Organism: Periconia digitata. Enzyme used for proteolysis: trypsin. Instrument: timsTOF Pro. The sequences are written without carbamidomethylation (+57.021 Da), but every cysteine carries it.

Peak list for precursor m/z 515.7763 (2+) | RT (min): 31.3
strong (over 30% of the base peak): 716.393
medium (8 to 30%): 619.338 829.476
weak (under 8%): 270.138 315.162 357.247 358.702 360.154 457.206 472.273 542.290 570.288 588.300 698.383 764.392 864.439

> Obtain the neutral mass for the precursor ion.
1029.538 Da, which is the difference m/z − 1.00728 multiplied by 2.

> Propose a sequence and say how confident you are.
{"SNLPFDPLK": 0.99}

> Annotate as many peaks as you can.
315.16 b3; 357.25 y3; 358.70 y6 2+; 360.15 int. PFD; 457.21 int. PFDP; 472.27 y4; 570.29 int. PFDPL; 619.34 y5; 698.38 y6-H2O; 716.39 y6; 829.48 y7